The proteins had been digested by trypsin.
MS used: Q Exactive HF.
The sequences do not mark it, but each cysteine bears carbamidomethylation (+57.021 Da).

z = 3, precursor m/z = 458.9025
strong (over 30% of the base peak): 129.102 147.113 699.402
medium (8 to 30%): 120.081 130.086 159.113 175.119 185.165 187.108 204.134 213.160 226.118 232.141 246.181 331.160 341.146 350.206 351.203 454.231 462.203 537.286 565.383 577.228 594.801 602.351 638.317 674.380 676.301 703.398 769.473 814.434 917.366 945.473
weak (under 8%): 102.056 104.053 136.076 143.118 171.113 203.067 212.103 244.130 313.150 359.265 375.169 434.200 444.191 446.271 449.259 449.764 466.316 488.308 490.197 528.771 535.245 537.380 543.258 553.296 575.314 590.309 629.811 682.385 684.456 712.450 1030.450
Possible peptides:
  VSDKMDPNELVK	firm, 99%
Mods: none
Molecular formula: C58H99N15O21S
Intensity explained: 70%
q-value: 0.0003
Observed mass: 1373.686 Da
Matched peaks: 102.056: imm(E); 104.053: imm(M); 129.102: y(1)-H2O; 130.086: y(1)-NH3; 147.113: y(1); 159.113: a(2); 185.165: int LV-CO; 187.108: b(2); 203.067: int SD; 212.103: int PN; 213.160: int LV; 244.130: int DK; 246.181: y(2); 313.150: int SDK-H2O; 331.160: int SDK; 341.146: int PNE; 350.206: y(6)++; 359.265: y(3); 375.169: int DKM; 454.231: int PNEL; 462.203: int SDKM; 488.308: y(4); 490.197: int DKMD; 528.771: y(9)-NH3++; 537.286: y(9)++; 543.258: b(5)-H2O; 553.296: int PNELV; 594.801: y(10)++; 602.351: y(5); 638.317: y(11)++; 676.301: b(6); 699.402: y(6); 814.434: y(7); 945.473: y(8)